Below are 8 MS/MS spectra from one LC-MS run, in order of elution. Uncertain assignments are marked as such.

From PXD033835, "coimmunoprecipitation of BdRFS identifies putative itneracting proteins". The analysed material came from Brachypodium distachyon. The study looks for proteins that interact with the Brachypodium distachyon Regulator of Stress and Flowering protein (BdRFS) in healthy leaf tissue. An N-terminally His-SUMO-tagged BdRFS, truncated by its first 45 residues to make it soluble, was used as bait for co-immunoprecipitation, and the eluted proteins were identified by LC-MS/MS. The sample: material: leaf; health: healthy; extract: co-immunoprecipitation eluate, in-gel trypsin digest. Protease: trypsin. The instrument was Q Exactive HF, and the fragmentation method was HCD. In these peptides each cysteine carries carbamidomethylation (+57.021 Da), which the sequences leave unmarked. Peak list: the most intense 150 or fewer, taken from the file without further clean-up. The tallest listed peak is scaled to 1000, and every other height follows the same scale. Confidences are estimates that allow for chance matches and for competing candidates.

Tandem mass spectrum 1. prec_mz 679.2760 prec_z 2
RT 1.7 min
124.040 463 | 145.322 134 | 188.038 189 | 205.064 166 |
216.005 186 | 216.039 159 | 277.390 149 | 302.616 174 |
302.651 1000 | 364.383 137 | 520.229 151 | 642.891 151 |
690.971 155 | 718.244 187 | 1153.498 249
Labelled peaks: 520.229 y5, 1153.498 y14, 205.064 b2
Proposed sequence: GM[Oxidation]GGGGGGGSFDSGNK, 0.60
Precursor neutral mass: 1356.537 Da

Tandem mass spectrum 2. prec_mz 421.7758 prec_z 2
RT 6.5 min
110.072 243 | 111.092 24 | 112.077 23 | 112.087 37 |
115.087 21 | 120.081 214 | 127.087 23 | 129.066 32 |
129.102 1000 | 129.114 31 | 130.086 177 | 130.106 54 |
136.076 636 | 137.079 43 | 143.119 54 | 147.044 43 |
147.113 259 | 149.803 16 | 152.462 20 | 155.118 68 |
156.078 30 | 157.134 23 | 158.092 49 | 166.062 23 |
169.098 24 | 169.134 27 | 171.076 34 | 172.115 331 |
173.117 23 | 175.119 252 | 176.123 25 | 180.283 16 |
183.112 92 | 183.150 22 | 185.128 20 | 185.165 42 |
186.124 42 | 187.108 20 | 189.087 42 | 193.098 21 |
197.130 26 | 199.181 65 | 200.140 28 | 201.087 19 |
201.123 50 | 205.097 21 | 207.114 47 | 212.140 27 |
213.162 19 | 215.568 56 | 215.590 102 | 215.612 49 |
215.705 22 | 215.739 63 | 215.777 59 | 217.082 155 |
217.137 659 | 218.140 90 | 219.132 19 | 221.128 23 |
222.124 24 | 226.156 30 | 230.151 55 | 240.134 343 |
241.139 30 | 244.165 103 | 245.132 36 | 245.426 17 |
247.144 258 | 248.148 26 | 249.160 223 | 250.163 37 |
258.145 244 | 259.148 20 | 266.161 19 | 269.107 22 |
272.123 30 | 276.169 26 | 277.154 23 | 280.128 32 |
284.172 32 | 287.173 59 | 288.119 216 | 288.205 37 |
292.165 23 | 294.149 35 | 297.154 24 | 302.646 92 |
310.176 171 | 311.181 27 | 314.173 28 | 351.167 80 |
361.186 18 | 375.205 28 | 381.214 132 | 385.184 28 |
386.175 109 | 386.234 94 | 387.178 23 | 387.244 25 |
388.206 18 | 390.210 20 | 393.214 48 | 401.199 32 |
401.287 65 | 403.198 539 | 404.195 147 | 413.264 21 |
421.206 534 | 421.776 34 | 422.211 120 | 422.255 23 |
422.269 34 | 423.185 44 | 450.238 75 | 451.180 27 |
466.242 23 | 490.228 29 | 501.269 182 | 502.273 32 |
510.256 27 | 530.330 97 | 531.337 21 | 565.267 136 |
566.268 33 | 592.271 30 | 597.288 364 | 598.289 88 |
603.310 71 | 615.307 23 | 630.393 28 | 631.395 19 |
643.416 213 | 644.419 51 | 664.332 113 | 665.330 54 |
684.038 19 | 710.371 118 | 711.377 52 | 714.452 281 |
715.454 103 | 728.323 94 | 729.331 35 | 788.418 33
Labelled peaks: 175.119 y1, 288.205 y2, 401.287 y3, 530.330 y4, 643.416 y5, 714.452 y6, 200.140 b2, 158.092 y1-NH3, 183.112 b2-NH3, 413.264 prec-NH3²⁺, 421.776 prec²⁺, 112.087 immonium R-NH3, 129.114 immonium R, 176.123 y1 isotope, 531.337 y4 isotope, 644.419 y5 isotope, 715.454 y6 isotope
Proposed sequence: KAIEILR, 0.90
Formula: C38H71N11O10
Theoretical neutral mass: 841.5385 Da
Precursor neutral mass: 841.537 Da
Order not fixed by the main ion series: none

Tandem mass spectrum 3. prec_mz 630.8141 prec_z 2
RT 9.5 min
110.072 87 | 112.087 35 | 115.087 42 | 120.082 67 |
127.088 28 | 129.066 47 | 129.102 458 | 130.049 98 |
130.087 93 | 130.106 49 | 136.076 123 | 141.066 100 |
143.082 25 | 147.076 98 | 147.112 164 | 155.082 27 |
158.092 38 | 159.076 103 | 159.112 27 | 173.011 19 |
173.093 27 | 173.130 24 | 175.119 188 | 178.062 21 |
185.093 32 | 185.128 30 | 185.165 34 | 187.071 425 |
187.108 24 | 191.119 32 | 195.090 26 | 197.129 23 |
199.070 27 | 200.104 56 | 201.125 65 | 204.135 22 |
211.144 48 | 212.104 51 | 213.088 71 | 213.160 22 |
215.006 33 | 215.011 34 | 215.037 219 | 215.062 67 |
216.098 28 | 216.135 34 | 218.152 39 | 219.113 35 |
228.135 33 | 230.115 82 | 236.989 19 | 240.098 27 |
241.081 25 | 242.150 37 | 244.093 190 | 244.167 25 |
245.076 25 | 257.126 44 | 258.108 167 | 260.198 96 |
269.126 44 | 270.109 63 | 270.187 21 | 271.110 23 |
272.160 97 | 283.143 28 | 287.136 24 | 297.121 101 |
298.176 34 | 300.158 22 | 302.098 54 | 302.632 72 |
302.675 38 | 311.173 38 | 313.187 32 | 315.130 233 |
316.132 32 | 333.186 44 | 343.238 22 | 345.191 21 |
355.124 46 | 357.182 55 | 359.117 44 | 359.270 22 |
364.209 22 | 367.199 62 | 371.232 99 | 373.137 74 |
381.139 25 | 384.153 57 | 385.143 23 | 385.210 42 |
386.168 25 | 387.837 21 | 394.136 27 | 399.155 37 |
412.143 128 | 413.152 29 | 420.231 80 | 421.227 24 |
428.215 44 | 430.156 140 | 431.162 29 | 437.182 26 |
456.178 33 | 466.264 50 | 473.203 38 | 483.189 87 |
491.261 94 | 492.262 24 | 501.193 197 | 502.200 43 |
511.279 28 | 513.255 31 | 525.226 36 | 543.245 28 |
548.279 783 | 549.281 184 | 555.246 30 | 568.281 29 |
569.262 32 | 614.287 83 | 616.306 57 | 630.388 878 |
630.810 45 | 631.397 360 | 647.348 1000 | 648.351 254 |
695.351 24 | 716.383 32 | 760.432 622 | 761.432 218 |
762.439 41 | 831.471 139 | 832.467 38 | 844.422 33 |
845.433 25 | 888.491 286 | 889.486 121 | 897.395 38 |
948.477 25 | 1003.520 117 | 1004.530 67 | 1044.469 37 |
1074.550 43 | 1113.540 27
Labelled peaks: 175.119 y1, 333.186 y3, 491.261 y5, 548.279 y6, 647.348 y7, 760.432 y8, 831.471 y9, 888.491 y10, 1003.520 y11, 1074.550 y12, 187.071 b2, 258.108 b3, 373.137 b4, 430.156 b5, 501.193 b6, 614.287 b7, 158.092 y1-NH3, 240.098 b3-H2O, 355.124 b4-H2O, 412.143 b5-H2O, 483.189 b6-H2O, 159.076 a2, 230.115 a3, 473.203 a6, 630.810 prec²⁺, 129.066 internal-GA, 185.128 internal-AI, 185.165 internal-IV-CO, 213.160 internal-IV, 216.098 internal-GAS, 228.135 internal-VGA, 242.150 internal-GAI, 244.093 internal-ADG, 302.098 internal-DAD, 315.130 internal-ADGA, 359.117 internal-DADG, 112.087 immonium R-NH3, 316.132 internal-ADGA isotope, 431.162 b5 isotope, 492.262 y5 isotope, 502.200 b6 isotope, 549.281 y6 isotope, 648.351 y7 isotope, 761.432 y8 isotope, 762.439 y8 2nd isotope, 832.467 y9 isotope, 889.486 y10 isotope, 1004.530 y11 isotope
Proposed sequence: ADADGAIVGASGTR, 0.99
Formula: C50H85N17O21
Theoretical neutral mass: 1259.6106 Da
Precursor neutral mass: 1259.614 Da
Order not fixed by the main ion series: A1-D2, A10-S11, G12-T13

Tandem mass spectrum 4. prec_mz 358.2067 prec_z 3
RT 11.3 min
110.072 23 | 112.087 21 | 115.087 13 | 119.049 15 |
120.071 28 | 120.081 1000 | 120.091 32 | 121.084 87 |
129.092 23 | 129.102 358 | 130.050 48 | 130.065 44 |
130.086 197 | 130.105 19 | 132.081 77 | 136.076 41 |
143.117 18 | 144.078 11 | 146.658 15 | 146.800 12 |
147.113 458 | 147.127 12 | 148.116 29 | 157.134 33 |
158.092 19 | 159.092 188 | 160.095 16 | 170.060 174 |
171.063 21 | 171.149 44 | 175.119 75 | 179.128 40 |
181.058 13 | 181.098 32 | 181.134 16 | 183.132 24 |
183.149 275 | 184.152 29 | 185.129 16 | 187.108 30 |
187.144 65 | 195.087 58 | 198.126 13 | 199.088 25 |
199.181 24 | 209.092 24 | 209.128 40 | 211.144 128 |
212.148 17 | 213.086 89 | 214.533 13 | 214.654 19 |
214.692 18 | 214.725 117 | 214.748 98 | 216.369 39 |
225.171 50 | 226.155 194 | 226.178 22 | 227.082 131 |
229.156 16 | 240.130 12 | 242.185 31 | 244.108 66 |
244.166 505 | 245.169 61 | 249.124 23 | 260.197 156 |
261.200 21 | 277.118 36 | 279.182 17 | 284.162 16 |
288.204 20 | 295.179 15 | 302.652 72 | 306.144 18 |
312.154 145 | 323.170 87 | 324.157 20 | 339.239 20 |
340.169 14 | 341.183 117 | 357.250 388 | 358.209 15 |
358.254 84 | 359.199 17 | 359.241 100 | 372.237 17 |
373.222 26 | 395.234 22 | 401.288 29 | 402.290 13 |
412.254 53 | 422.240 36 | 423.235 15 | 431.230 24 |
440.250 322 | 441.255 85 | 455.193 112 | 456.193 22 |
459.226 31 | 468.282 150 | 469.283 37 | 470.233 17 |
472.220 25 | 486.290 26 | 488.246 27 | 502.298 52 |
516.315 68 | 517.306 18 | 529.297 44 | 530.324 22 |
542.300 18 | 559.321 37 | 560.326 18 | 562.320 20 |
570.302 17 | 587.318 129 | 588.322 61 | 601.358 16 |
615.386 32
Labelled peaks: 147.113 y1, 260.197 y2, 179.128 y3²⁺, 486.290 y4, 226.155 b2, 341.183 b3, 440.250 b4, 587.318 b5, 129.102 y1-H2O, 130.086 y1-NH3, 242.185 y2-H2O, 339.239 y3-H2O, 468.282 y4-H2O, 209.128 b2-NH3, 323.170 b3-H2O, 324.157 b3-NH3, 422.240 b4-H2O, 412.254 a4, 559.321 a5, 183.149 internal-PL-CO, 211.144 internal-PL, 213.086 internal-PD, 249.124 internal-FE-CO, 277.118 internal-FE, 312.154 internal-PDV, 459.226 internal-PDVF, 120.081 immonium F, 121.084 immonium F isotope, 148.116 y1 isotope, 184.152 internal-PL-CO isotope, 212.148 internal-PL isotope, 261.200 y2 isotope, 441.255 b4 isotope, 469.283 y4-H2O isotope, 560.326 a5 isotope, 588.322 b5 isotope
Proposed sequence: KPDVFEPLK, 0.99
Formula: C51H81N11O14
Theoretical neutral mass: 1071.5964 Da
Precursor neutral mass: 1071.598 Da
Order not fixed by the main ion series: K1-P2

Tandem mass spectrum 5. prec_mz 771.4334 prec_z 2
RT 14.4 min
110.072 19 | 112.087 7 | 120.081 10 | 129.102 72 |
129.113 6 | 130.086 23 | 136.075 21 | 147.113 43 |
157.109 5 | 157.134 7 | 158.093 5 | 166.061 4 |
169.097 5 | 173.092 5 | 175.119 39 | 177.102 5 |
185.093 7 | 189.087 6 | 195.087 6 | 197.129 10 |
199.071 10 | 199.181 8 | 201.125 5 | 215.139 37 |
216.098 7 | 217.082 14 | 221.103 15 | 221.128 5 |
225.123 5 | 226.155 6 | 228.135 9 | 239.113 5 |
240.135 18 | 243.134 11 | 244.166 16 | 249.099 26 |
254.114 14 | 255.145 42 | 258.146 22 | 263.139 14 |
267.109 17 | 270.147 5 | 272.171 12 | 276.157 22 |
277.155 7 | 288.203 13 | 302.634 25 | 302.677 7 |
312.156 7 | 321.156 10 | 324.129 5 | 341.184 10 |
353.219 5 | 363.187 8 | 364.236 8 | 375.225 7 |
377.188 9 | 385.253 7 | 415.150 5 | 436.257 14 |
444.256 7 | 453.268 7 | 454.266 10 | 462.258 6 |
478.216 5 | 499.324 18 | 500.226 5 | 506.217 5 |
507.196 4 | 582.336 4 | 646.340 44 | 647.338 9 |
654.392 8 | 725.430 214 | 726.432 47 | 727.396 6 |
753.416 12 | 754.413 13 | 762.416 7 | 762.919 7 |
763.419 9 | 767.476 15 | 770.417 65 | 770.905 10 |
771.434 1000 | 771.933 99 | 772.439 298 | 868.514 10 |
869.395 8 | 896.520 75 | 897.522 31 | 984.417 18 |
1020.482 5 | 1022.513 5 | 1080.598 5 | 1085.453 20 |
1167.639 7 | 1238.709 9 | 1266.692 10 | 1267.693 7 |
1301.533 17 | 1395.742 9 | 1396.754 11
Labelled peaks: 147.113 y1, 276.157 y2, 375.225 y3, 462.258 y4, 646.340 y6, 444.256 b4, 654.392 b6, 767.476 b7, 896.520 b8, 1080.598 b10, 1167.639 b11, 1266.692 b12, 1395.742 b13, 129.102 y1-H2O, 130.086 y1-NH3, 258.146 y2-H2O, 129.113 a1, 1238.709 a12, 762.416 prec-H2O²⁺, 762.919 prec-NH3²⁺, 771.434 prec²⁺, 453.268 internal-PLLE, 112.087 immonium R-NH3, 647.338 y6 isotope, 763.419 prec-NH3²⁺ isotope, 771.933 prec²⁺ isotope, 897.522 b8 isotope, 1267.693 b12 isotope, 1396.754 b13 isotope
Proposed sequence: RVTSPLLEPSSVEK, 0.99
Formula: C67H116N18O23
Theoretical neutral mass: 1540.8461 Da
Precursor neutral mass: 1540.852 Da
Order not fixed by the main ion series: R1-S4, P5-L6, P9-S10

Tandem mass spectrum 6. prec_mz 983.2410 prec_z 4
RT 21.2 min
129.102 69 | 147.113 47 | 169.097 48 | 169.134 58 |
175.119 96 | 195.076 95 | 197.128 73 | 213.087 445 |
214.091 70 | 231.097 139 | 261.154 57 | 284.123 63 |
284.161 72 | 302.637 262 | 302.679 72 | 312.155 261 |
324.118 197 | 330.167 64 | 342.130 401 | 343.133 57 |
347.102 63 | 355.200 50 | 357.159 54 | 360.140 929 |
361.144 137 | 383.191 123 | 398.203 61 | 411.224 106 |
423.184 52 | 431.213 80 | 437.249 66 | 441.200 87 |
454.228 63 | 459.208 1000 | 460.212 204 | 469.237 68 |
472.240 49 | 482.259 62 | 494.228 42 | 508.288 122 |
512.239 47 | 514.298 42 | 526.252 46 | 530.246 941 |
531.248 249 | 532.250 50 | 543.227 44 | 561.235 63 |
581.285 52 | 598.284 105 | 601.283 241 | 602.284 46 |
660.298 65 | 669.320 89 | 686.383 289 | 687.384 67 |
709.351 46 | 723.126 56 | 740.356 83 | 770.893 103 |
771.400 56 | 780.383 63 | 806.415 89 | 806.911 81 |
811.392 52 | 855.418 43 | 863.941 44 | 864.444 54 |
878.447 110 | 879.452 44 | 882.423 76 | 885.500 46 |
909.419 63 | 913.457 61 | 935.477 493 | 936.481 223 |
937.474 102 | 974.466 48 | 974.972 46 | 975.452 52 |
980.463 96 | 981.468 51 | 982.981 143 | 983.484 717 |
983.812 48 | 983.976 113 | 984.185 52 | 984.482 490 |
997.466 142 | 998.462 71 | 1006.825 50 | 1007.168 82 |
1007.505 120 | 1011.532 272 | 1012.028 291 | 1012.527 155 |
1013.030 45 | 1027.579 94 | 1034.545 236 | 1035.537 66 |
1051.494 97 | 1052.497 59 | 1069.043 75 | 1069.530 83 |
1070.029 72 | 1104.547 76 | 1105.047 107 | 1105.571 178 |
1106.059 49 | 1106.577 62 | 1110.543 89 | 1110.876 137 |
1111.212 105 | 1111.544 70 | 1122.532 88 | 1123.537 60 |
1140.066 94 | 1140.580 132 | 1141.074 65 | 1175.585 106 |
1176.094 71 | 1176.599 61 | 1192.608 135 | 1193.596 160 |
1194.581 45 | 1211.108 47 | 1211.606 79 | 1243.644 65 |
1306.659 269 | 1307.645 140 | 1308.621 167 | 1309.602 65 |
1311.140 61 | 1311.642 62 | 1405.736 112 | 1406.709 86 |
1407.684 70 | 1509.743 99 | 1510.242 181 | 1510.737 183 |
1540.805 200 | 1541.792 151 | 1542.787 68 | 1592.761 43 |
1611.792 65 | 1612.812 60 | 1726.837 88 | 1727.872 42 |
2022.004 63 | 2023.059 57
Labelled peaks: 147.113 y1, 261.154 y2, 686.383 y6, 885.500 y8, 1027.579 y10, 514.298 y10²⁺, 1243.644 y12, 1540.805 y15, 770.893 y15²⁺, 1611.792 y16, 806.415 y16²⁺, 1726.837 y17, 863.941 y17²⁺, 913.457 y18²⁺, 2022.004 y20, 1011.532 y20²⁺, 1069.043 y21²⁺, 1104.547 y22²⁺, 1140.066 y23²⁺, 1175.585 y24²⁺, 1211.108 y25²⁺, 1311.140 y27²⁺, 974.466 y30³⁺, 1509.743 y31²⁺, 1006.825 y31³⁺, 1110.543 y34³⁺, 231.097 b2, 360.140 b3, 459.208 b4, 530.246 b5, 601.283 b6, 1309.602 b13, 129.102 y1-H2O, 855.418 y17-NH3²⁺, 1727.872 y36-NH3²⁺, 213.087 b2-H2O, 342.130 b3-H2O, 441.200 b4-H2O, 512.239 b5-H2O, 431.213 a4, 169.097 internal-AP, 169.134 internal-VP-CO, 197.128 internal-VP, 284.123 internal-APD, 312.155 internal-PDV, 330.167 internal-TEV, 383.191 internal-APDV, 398.203 internal-PATQ, 469.237 internal-PATQA, 482.259 internal-PVVDA, 581.285 internal-PDVPAT, 214.091 b2-H2O isotope, 343.133 b3-H2O isotope, 361.144 b3 isotope, 460.212 b4 isotope, 531.248 b5 isotope, 532.250 b5 2nd isotope, 602.284 b6 isotope, 687.384 y6 isotope, 771.400 y15²⁺ isotope, 806.911 y16²⁺ isotope, 864.444 y17²⁺ isotope, 1007.168 y31³⁺ isotope, 1007.505 y31³⁺ 2nd isotope, 1012.028 y20²⁺ isotope, 1012.527 y20²⁺ 2nd isotope, 1013.030 y20²⁺ 3rd isotope, 1105.047 y22²⁺ isotope, 1110.876 y34³⁺ isotope, 1111.212 y34³⁺ 2nd isotope, 1111.544 y34³⁺ 3rd isotope, 1176.094 y24²⁺ isotope, 1176.599 y24²⁺ 2nd isotope, 1211.606 y25²⁺ isotope, 1311.642 y27²⁺ isotope, 1510.242 y31²⁺ isotope, 1510.737 y31²⁺ 2nd isotope
Proposed sequence: [Acetyl]-STEVAAPDVPATQAEAAAADPVVDAPEATDAAAKPAKENK, 0.99
Formula: C167H269N45O64
Theoretical neutral mass: 3928.9178 Da
Precursor neutral mass: 3928.935 Da
Order not fixed by the main ion series: S1-T2, P7-V9, A11-Q13, A14-E15, P21-V22, P26-A28, T29-D30, A33-K34, P35-E38

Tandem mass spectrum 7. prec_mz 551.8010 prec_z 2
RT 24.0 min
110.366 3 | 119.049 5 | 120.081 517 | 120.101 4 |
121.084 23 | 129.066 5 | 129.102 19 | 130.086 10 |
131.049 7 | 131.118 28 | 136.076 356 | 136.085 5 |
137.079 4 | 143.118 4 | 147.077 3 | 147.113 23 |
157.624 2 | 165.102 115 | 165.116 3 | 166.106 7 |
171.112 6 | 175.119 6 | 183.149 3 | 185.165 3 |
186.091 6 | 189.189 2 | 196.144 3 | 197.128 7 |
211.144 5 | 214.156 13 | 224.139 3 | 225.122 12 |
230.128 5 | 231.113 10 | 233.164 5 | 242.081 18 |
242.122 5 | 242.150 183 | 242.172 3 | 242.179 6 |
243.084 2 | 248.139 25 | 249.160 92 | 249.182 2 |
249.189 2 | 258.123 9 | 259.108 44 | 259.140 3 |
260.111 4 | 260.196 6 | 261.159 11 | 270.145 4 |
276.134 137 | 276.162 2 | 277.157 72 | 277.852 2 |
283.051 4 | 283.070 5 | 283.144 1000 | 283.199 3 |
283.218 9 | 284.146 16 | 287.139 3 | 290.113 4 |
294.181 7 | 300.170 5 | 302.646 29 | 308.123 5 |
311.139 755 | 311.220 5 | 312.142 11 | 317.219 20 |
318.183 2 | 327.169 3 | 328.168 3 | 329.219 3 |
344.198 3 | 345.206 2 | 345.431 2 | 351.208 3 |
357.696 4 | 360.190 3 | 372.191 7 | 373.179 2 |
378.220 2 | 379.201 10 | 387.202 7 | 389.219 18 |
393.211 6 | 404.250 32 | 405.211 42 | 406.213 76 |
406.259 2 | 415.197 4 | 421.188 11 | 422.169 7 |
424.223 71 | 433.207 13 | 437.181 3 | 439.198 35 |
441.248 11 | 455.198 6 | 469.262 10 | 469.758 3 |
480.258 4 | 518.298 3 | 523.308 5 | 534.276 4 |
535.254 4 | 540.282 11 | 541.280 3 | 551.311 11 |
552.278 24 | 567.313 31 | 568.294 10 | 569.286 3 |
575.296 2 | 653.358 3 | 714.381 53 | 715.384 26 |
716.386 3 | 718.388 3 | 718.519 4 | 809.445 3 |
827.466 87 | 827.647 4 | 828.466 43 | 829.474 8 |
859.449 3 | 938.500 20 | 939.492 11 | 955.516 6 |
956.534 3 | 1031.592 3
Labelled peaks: 147.113 y1, 260.196 y2, 317.219 y3, 404.250 y4, 567.313 y5, 714.381 y6, 357.696 y6²⁺, 827.466 y7, 276.134 b2, 389.219 b3, 129.102 y1-H2O, 130.086 y1-NH3, 938.500 y8-NH3, 469.262 y8-H2O²⁺, 469.758 y8-NH3²⁺, 258.123 b2-H2O, 259.108 b2-NH3, 372.191 b3-NH3, 248.139 a2, 290.113 internal-YSG-H2O, 308.123 internal-YSG, 424.223 internal-IFY, 552.278 internal-QIFY, 120.081 immonium F, 136.076 immonium Y, 121.084 immonium F isotope, 137.079 immonium Y isotope, 260.111 b2-NH3 isotope, 715.384 y6 isotope, 716.386 y6 2nd isotope, 828.466 y7 isotope, 829.474 y7 2nd isotope
Proposed sequence: FQIFYSGIK, 0.99
Formula: C55H79N11O13
Theoretical neutral mass: 1101.5859 Da
Precursor neutral mass: 1101.587 Da
Order not fixed by the main ion series: F1-Q2

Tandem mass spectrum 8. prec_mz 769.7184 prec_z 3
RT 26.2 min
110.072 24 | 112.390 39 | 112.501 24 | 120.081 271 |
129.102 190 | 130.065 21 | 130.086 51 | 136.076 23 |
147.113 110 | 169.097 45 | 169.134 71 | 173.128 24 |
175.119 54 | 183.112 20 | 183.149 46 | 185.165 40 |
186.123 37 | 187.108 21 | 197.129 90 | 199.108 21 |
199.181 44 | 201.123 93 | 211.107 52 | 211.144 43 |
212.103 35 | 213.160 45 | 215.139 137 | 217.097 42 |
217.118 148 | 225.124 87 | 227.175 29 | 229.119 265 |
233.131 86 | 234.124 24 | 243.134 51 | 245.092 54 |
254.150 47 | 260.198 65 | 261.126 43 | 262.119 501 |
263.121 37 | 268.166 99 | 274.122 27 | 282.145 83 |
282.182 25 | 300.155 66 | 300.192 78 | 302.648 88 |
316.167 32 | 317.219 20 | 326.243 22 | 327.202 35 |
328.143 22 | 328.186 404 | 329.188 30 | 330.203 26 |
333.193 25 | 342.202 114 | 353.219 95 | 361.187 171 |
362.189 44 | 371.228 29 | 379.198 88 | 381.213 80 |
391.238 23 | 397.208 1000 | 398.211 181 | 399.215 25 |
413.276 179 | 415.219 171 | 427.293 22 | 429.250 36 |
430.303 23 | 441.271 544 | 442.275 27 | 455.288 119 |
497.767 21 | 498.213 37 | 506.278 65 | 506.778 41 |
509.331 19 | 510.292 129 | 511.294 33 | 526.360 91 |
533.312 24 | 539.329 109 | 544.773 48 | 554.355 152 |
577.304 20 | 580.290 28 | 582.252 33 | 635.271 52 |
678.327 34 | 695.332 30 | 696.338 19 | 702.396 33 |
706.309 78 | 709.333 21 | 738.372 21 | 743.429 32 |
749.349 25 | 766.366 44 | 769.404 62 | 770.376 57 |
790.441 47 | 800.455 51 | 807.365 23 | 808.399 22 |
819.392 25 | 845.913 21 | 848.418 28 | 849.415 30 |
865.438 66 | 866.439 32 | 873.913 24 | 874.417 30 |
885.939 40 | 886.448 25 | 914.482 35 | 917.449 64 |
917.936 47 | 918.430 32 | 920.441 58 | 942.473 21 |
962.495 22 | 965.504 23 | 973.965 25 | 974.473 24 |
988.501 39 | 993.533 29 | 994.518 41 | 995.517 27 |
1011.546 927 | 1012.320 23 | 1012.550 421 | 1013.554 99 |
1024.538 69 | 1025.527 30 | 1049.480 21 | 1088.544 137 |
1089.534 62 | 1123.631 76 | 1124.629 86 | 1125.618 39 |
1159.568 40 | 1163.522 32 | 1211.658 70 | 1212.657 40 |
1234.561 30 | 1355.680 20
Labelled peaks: 147.113 y1, 260.198 y2, 391.238 y3, 533.312 y5, 790.441 y8, 1123.631 y11, 873.913 y17²⁺, 917.449 y18²⁺, 973.965 y19²⁺, 262.119 b2, 361.187 b3, 129.102 y1-H2O, 130.086 y1-NH3, 245.092 b2-NH3, 234.124 a2, 333.193 a3, 110.072 immonium H, 120.081 immonium F, 263.121 b2 isotope, 362.189 b3 isotope, 874.417 y17²⁺ isotope, 974.473 y19²⁺ isotope, 1124.629 y11 isotope
Proposed sequence: FNVLSGTSM[Oxidation]ACPHVSGIAAMLK, 0.90
Formula: C99H163N27O30S3
Theoretical neutral mass: 2306.1221 Da
Precursor neutral mass: 2306.133 Da
Order not fixed by the main ion series: F1-N2, G6-C11, P12-V14, S15-I17